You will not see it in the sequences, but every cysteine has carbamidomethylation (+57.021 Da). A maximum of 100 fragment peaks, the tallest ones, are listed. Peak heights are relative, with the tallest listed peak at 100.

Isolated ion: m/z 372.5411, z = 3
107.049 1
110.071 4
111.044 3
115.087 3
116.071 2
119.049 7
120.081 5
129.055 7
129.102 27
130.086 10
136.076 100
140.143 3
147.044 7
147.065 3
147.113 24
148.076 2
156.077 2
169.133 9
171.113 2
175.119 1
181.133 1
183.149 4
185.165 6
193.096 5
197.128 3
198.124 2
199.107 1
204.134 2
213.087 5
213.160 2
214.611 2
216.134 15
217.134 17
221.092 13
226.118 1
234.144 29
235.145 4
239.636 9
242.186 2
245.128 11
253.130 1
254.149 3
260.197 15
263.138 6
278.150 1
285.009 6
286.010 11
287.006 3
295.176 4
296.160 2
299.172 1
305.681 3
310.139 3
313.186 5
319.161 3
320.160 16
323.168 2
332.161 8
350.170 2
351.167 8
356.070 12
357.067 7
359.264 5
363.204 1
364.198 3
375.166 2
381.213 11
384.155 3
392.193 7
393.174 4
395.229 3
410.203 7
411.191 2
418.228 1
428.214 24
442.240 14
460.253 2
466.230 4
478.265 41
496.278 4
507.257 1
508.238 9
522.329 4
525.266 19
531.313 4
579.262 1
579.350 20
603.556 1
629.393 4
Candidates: {"SKPDPIPFSK": "99%"}
Mods: none; Elemental formula: C52H82N12O15; Theoretical neutral mass: 1114.6023 Da; Share of listed intensity explained: 40%; Bond coverage: 8 of 9; From protein: AAEL010145-PC (AaeL_AAEL010145, A0A1S4FPU8); Protein positions: 24-33; Organism: Aedes aegypti; Observed mass: 1114.601 Da
Interpreted peaks: 147.113 = y1, 234.144 = y2, 381.213 = y3, 478.265 = y4, 239.636 = y4^2, 216.134 = b2, 313.186 = b3, 428.214 = b4, 214.611 = b4^2, 525.266 = b5, 263.138 = b5^2, 129.102 = y1-H2O, 130.086 = y1-NH3, 363.204 = y3-H2O, 460.253 = y4-H2O, 198.124 = b2-H2O, 199.107 = b2-NH3, 295.176 = b3-H2O, 296.160 = b3-NH3, 410.203 = b4-H2O, 411.191 = b4-NH3, 507.257 = b5-H2O, 508.238 = b5-NH3, 310.139 = PDP internal, 332.161 = PFS internal, 120.081 = immonium F

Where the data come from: In terms of species, the sample is from Aedes aegypti aegypti. The sample: material: eggshell from mature ovarian follicles; extract: 6 M guanidine hydrochloride extraction, gel band; time: 4 days after blood meal. The protease used was trypsin. Analysis was carried out on Q Exactive Plus.